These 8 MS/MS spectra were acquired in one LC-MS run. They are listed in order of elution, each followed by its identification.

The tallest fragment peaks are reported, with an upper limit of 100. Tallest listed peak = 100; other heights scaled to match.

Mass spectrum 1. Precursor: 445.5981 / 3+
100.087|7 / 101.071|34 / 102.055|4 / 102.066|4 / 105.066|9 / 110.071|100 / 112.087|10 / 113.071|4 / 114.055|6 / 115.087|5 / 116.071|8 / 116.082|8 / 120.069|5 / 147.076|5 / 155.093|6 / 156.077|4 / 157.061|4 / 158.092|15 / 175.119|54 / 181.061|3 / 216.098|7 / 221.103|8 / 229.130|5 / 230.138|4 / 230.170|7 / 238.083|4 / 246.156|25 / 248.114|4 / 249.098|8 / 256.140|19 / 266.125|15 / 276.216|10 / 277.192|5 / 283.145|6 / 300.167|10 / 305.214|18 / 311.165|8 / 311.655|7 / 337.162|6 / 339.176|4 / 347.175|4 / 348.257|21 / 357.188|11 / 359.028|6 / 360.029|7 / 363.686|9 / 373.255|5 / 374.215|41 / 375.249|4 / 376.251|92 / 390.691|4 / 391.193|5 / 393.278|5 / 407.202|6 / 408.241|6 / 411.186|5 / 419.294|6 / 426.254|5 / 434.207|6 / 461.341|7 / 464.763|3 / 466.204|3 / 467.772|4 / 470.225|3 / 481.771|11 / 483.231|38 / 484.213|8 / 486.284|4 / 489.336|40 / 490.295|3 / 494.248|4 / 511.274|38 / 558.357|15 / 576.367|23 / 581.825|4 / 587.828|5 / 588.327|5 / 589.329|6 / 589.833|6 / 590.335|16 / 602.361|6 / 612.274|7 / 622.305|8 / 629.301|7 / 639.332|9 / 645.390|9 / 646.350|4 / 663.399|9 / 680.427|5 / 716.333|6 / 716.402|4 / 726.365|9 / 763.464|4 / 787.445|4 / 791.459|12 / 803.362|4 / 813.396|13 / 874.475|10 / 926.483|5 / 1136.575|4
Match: [TMTpro]-RSANTQVVR (prob. 90%)
Annotation: 101.071 Q immonium, 112.087 R-NH3 immonium, 158.092 y1-NH3, 175.119 y1, 305.214 whole tag, 373.255 y3, 481.771 b6^2, 602.361 y5, 716.402 y6, 787.445 y7, 874.475 y8

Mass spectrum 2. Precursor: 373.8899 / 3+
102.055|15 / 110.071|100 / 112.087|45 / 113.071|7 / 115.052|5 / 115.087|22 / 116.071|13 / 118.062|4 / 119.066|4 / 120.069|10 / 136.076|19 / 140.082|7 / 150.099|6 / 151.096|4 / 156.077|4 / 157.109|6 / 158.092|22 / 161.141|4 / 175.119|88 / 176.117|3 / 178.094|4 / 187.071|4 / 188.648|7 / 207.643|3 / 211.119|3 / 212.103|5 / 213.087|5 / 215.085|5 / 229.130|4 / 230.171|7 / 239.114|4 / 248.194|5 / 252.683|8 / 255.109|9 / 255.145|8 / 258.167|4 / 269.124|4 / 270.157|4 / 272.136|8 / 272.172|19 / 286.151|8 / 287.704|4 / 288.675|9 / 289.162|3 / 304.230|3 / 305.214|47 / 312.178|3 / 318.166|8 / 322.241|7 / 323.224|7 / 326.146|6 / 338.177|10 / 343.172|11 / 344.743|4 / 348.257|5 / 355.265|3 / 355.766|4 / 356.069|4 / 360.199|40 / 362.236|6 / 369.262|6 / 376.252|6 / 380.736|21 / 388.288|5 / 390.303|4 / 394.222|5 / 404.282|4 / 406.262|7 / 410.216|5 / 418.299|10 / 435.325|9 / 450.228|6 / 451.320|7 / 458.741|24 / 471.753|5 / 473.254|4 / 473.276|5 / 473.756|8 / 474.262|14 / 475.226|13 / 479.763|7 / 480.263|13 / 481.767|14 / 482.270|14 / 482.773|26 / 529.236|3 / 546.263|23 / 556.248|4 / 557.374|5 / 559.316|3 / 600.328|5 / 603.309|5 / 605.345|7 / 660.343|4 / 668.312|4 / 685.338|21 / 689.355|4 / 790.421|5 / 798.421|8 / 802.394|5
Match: [TMTpro]-LRADANR (prob. 99%)
Annotation: 112.087 R-NH3 immonium, 157.109 y1-H2O, 158.092 y1-NH3, 175.119 y1, 272.136 y2-NH3, 287.704 b2^2, 289.162 y2, 305.214 whole tag, 323.224 b3^2, 343.172 y3-NH3, 360.199 y3, 380.736 b4^2, 390.303 a1, 418.299 b1, 473.276 b6^2, 475.226 y4, 529.236 y5-NH3, 546.263 y5, 557.374 b2-NH3, 685.338 y6-NH3

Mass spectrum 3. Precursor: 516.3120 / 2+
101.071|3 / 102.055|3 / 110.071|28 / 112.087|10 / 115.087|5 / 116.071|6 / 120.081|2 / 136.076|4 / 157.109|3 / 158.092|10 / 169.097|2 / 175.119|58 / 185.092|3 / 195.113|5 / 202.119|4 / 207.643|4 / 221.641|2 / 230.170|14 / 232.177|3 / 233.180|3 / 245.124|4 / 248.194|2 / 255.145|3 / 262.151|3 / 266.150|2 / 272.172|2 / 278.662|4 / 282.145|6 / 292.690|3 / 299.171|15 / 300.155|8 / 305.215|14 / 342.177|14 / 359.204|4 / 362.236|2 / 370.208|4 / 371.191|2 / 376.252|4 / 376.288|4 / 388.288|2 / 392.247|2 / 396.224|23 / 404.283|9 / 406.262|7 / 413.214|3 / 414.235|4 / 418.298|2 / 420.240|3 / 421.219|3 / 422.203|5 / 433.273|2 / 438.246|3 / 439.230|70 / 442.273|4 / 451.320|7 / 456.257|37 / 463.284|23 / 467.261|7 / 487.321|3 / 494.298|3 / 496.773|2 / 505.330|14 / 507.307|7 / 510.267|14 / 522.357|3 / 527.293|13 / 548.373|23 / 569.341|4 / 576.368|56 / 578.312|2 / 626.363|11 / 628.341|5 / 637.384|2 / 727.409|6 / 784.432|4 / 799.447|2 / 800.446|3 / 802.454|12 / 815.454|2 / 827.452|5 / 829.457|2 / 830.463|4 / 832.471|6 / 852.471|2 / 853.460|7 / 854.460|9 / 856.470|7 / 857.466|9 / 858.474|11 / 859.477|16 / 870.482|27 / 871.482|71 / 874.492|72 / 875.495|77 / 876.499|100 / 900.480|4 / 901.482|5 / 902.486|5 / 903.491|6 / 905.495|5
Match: [TMTpro]-TGLPPSR (prob. 99%)
Annotation: 112.087 R-NH3 immonium, 157.109 y1-H2O, 158.092 y1-NH3, 175.119 y1, 245.124 y2-NH3, 262.151 y2, 282.145 PPS internal, 305.215 whole tag, 342.177 y3-NH3, 359.204 y3, 406.262 b1, 438.246 y4-H2O, 439.230 y4-NH3, 456.257 y4, 463.284 b2, 507.307 precursor-H2O^2, 548.373 a3, 569.341 y5, 576.368 b3, 626.363 y6

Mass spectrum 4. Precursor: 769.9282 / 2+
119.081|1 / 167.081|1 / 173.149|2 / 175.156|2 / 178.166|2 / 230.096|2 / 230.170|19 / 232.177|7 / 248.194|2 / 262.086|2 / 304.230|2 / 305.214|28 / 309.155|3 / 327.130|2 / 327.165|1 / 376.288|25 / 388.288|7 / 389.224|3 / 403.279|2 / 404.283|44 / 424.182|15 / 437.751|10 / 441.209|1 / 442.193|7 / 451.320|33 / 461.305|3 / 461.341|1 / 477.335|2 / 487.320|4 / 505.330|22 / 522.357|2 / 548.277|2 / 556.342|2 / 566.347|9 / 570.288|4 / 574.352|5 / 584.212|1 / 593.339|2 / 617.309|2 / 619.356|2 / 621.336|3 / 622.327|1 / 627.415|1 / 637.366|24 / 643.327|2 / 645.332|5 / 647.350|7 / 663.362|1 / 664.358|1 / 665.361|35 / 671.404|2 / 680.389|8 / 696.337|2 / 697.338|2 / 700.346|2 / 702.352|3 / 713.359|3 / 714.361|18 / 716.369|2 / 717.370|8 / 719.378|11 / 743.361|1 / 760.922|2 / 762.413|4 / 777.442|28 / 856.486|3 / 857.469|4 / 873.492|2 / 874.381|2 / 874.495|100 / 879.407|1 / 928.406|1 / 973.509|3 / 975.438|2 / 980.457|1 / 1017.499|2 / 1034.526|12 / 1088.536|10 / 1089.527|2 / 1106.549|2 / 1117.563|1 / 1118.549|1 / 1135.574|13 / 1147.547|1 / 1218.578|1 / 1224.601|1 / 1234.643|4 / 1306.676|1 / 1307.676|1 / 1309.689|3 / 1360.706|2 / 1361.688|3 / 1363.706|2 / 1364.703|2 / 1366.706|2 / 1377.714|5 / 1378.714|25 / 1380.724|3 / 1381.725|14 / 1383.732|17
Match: [TMTpro]-VTC[Carbamidomethyl]PPNDK[TMTpro] (prob. 99%)
Annotation: 262.086 TC[Carbamidomethyl] internal, 305.214 whole tag, 309.155 PPN internal, 327.130 PND internal, 376.288 a1, 389.224 y4^2, 404.283 b1, 424.182 PPND internal, 437.751 y5^2, 451.320 y1, 477.335 a2, 487.320 b2-H2O, 505.330 b2, 566.347 y2, 637.366 a3, 647.350 b3-H2O, 663.362 y3-NH3, 665.361 b3, 680.389 y3, 760.922 precursor-H2O^2, 762.413 b4, 777.442 y4, 856.486 y5-H2O, 857.469 y5-NH3, 874.495 y5, 973.509 b6, 1017.499 y6-NH3, 1034.526 y6, 1088.536 b7, 1117.563 y7-H2O, 1118.549 y7-NH3, 1135.574 y7

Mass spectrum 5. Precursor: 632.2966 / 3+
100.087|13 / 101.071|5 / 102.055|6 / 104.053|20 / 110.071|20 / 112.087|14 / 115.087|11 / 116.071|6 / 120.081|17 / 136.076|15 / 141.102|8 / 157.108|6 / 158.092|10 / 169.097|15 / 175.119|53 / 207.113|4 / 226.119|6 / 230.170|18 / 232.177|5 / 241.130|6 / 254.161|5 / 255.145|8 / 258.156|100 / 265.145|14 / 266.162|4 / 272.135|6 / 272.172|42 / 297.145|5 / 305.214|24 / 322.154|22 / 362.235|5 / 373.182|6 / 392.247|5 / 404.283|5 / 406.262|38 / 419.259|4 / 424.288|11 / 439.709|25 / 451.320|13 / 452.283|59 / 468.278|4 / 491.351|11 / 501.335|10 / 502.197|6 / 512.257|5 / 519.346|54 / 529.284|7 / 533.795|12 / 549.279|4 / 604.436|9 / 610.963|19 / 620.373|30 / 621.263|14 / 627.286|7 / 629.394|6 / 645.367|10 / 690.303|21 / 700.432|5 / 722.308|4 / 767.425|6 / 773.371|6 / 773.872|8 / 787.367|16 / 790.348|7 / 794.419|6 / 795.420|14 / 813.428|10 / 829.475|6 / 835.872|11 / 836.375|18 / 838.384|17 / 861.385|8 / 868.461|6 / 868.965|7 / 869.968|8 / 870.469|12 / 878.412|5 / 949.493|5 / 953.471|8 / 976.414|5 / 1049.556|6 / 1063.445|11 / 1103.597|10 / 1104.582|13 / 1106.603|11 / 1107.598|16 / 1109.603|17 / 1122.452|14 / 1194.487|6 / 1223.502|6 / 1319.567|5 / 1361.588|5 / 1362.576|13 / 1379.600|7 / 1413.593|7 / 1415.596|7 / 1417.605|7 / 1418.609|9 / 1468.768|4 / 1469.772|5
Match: [TMTpro]-FPAMSDAYDRDM[Oxidation]R (prob. 98%)
Annotation: 104.053 M immonium, 112.087 R-NH3 immonium, 120.081 F immonium, 136.076 Y immonium, 157.108 y1-H2O, 158.092 y1-NH3, 175.119 y1, 258.156 y2-CH4SO, 265.145 y4-CH4SO^2, 297.145 y4^2, 305.214 whole tag, 322.154 y2, 373.182 y3-CH4SO, 424.288 a1, 452.283 b1, 502.197 PAMSD internal, 529.284 y4-CH4SO, 610.963 precursor-CH4SO^3, 620.373 b3, 690.303 y5-H2O, 722.308 y12^2, 787.367 b11^2, 878.412 y7-CH4SO, 953.471 b6, 1379.600 y12-CH4SO

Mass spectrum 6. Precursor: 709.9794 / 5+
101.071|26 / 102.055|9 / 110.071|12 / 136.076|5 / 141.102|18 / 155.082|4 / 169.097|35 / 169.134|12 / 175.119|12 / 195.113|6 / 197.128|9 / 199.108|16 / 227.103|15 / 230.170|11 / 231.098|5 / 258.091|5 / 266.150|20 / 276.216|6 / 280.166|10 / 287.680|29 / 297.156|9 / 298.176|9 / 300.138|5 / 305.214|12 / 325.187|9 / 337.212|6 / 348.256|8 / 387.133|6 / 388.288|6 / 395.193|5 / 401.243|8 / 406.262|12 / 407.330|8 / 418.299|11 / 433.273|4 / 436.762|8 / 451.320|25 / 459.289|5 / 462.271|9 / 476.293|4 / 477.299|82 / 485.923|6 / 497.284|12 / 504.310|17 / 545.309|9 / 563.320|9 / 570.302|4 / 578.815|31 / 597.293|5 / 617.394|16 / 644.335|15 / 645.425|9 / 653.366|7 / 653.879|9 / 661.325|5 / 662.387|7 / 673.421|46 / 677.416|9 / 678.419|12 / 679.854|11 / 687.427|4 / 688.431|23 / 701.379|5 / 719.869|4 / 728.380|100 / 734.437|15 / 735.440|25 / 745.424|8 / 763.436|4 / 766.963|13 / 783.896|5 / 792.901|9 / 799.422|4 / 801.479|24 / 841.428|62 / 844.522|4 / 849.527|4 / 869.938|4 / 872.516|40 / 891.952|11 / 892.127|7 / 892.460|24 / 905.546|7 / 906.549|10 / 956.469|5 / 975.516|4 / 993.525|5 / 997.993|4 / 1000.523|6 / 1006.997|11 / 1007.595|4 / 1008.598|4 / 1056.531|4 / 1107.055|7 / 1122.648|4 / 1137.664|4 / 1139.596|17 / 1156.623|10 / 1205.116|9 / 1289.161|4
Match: [TMTpro]-TAPVQAPPAPVTVTETPEPAMPSGVYRPPGAR (prob. 99%)
Annotation: 101.071 Q immonium, 102.055 E immonium, 136.076 Y immonium, 141.102 AP-CO internal, 155.082 PG internal, 169.097 AP internal, 169.134 PV-CO internal, 175.119 y1, 195.113 PP internal, 197.128 PV internal, 199.108 TP internal, 227.103 PE internal, 231.098 TE internal, 266.150 APP internal, 280.166 PVT-H2O internal, 297.156 QAP internal, 298.176 PVT internal, 300.138 PAM internal, 305.214 whole tag, 325.187 PVQ internal, 395.193 PEPA internal, 406.262 b1, 459.289 b2-H2O, 462.271 PPAPV internal, 477.299 b2, 485.923 y14^3, 497.284 y5, 563.320 PPAPVT internal, 570.302 y11-NH3^2, 578.815 y11^2, 644.335 y12^2, 645.425 a4, 673.421 b4, 679.854 y13^2, 719.869 y14-NH3^2, 728.380 y14^2, 783.896 y15-H2O^2, 792.901 y15^2, 799.422 y7-NH3, 801.479 b5, 841.428 y16^2, 844.522 a6, 872.516 b6, 891.952 y17^2, 892.127 y26^3, 956.469 y18^2, 997.993 y19-H2O^2, 1006.997 y19^2, 1056.531 y20^2, 1107.055 y21^2, 1137.664 b9, 1139.596 y11-NH3, 1156.623 y11, 1205.116 y23^2, 1289.161 y25^2

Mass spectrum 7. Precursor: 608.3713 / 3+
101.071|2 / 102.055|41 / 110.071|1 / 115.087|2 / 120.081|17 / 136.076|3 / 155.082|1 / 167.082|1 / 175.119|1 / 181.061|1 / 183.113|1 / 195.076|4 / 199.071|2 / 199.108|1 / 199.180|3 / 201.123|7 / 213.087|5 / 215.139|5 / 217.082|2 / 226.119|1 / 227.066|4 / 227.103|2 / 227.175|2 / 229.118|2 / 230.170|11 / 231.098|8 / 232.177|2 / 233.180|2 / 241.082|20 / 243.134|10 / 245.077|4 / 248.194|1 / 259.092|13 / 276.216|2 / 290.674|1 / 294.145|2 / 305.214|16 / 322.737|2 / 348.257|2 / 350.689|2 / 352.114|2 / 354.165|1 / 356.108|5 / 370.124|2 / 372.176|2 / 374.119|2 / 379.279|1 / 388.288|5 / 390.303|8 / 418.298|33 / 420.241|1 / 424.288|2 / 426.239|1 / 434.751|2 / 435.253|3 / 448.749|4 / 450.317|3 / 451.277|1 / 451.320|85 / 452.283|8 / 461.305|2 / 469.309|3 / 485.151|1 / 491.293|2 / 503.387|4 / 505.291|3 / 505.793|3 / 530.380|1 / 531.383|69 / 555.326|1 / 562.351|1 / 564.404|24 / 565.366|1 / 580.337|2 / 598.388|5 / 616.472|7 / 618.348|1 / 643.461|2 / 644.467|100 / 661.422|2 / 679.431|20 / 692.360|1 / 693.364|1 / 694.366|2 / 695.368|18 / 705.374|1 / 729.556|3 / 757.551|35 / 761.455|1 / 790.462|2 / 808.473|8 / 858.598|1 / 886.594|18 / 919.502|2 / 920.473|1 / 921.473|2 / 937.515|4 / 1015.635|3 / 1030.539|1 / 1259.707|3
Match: [TMTpro]-LLLLEEEDLK[TMTpro] (prob. 99%)
Annotation: 102.055 E immonium, 199.180 LL-CO internal, 201.123 DL-CO internal, 215.139 LE-CO internal, 217.082 ED-CO internal, 227.066 ED-H2O internal, 227.175 LL internal, 229.118 DL internal, 231.098 EE-CO internal, 241.082 EE-H2O internal, 243.134 LE internal, 245.077 ED internal, 259.092 EE internal, 305.214 whole tag, 354.165 LEE-H2O internal, 356.108 EED-H2O internal, 372.176 LEE internal, 374.119 EED internal, 390.303 a1, 418.298 b1, 451.320 y1, 503.387 a2, 531.383 b2, 564.404 y2, 616.472 a3, 644.467 b3, 661.422 y3-H2O, 679.431 y3, 729.556 a4, 757.551 b4, 790.462 y4-H2O, 808.473 y4, 858.598 a5, 886.594 b5, 919.502 y5-H2O, 937.515 y5, 1015.635 b6, 1259.707 b8

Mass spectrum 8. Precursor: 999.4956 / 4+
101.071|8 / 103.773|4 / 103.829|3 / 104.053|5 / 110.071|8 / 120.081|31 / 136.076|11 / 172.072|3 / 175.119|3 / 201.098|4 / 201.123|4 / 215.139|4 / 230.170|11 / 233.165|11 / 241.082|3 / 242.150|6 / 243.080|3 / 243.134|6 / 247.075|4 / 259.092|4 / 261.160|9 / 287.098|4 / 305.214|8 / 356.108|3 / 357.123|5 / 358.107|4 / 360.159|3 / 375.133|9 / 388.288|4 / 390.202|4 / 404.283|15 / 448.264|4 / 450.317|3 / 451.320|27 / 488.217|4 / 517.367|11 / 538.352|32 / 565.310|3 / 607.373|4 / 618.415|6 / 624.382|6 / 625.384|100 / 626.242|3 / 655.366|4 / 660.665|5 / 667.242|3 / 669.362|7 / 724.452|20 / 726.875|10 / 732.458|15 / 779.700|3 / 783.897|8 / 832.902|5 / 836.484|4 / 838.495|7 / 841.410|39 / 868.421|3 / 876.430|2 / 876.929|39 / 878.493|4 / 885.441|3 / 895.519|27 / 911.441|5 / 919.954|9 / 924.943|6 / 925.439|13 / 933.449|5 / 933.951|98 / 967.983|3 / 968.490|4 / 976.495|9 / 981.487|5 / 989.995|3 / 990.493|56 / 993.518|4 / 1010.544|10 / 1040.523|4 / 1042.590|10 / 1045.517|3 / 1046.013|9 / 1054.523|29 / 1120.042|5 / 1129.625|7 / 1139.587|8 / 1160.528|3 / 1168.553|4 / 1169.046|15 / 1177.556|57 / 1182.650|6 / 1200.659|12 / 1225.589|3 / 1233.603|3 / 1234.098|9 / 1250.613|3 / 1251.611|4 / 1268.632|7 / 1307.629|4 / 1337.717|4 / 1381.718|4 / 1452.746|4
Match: [TMTpro]-VITNYFSAHDNDANLQMDIFLEEDGNVSSK[TMTpro] (prob. 99%)
Annotation: 101.071 Q immonium, 104.053 M immonium, 110.071 H immonium, 120.081 F immonium, 136.076 Y immonium, 172.072 GN internal, 215.139 IT internal, 233.165 IF-CO internal, 241.082 EE-H2O internal, 242.150 LQ internal, 243.134 LE internal, 247.075 MD internal, 259.092 EE internal, 261.160 IF internal, 287.098 DGN internal, 305.214 whole tag, 360.159 MDI internal, 375.133 QMD internal, 390.202 FLE internal, 404.283 b1, 448.264 y6^2, 451.320 y1, 488.217 LQMD internal, 517.367 b2, 538.352 y2, 607.373 y3-H2O, 618.415 b3, 625.384 y3, 669.362 b9^2, 724.452 y4, 726.875 b10^2, 732.458 b4, 783.897 b11^2, 832.902 b12-NH3^2, 838.495 y5, 841.410 b12^2, 868.421 b13-NH3^2, 876.929 b13^2, 878.493 b5-NH3, 895.519 b5, 924.943 b14-H2O^2, 925.439 b14-NH3^2, 933.951 b14^2, 981.487 b15-H2O^2, 990.493 b15^2, 993.518 y7-NH3, 1010.544 y7, 1042.590 b6, 1045.517 b16-H2O^2, 1046.013 b16-NH3^2, 1054.523 b16^2, 1120.042 b17^2, 1129.625 b7, 1139.587 y8, 1168.553 b18-H2O^2, 1169.046 b18-NH3^2, 1177.556 b18^2, 1182.650 b8-H2O, 1200.659 b8, 1225.589 b19-NH3^2, 1234.098 b19^2, 1250.613 y9-H2O, 1251.611 y9-NH3, 1268.632 y9, 1307.629 b20^2, 1337.717 b9, 1381.718 y10, 1452.746 b10

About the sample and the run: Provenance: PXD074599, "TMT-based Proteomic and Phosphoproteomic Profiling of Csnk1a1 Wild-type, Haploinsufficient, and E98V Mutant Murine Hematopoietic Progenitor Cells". Biological source: Mus musculus. The study profiles the proteome and phosphoproteome of murine hematopoietic progenitor cells carrying different Csnk1a1 genotypes: wild type, heterozygous floxed, Cre-excised haploinsufficient (modelling del(5q) MDS) and the E98V point mutant. All genotypes were multiplexed with TMTpro 16-plex labelling, and the pooled peptides were high-pH fractionated, with phosphopeptides enriched for the phosphoproteome. Protein digestion was performed with trypsin. Run on Orbitrap Exploris 480, fragmented with HCD.